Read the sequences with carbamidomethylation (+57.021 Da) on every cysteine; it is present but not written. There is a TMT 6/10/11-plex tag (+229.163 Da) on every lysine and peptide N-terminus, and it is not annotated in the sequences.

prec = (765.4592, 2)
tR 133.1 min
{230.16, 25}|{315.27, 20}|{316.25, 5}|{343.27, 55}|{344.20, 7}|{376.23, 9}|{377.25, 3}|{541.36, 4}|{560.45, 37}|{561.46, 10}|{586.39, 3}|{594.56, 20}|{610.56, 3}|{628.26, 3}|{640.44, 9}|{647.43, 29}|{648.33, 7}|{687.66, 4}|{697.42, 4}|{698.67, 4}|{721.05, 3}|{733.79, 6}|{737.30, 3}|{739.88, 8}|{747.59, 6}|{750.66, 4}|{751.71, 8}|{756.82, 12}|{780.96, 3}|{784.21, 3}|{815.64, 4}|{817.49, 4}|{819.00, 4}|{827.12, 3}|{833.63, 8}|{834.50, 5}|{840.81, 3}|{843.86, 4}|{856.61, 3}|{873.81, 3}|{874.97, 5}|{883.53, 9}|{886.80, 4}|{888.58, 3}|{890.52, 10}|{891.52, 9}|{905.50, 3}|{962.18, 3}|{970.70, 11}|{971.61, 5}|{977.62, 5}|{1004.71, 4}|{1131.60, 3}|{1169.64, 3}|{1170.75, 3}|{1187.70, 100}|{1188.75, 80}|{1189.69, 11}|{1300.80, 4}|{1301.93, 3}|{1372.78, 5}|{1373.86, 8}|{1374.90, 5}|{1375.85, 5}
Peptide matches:
#1 IPSLGWSPSK (near certain)
Molecular formula: C66[13C]8H118N14[15N]2O18
Calculated monoisotopic mass: 1528.9019 Da
Share of listed intensity explained: 68%
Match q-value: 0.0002
Species: Homo sapiens
Order not fixed by the main ion series: P2-L4, P8-S9
Labelled peaks: y1 at 376.23 | y3 at 560.45 | y4 at 647.43 | y5 at 833.63 | y6 at 890.52 | y9 at 1187.70 | y9++ at 594.56 | b1 at 343.27 | b4 at 640.44 | b5 at 697.42 | b6 at 883.53 | b7 at 970.70 | y9-H2O at 1169.64 | y9-NH3 at 1170.75 | a1 at 315.27 | parent-H2O++ at 756.82 | y1 13C at 377.25 | y3 13C at 561.46 | y4 13C at 648.33 | y5 13C at 834.50 | b7 13C at 971.61 | y9 13C at 1188.75

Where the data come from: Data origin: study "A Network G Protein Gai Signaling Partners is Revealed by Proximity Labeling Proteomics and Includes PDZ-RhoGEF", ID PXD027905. The sample material stems from Homo sapiens. The study used BioID2 proximity labeling in intact cells to find proteins that selectively interact with the GTP-bound (active) form of Gαi1. Biotinylated proteins from cells expressing BioID2-tagged Gαi1 constructs, including a constitutively active mutant, were compared by TMT 10-plex quantitative proteomics. All conditions are multiplexed in one pooled, fractionated sample. Enzyme used for proteolysis: trypsin. Spectra were acquired by CID fragmentation; the instrument was Orbitrap Fusion. Expect fragment mass errors of up to 0.5 m/z.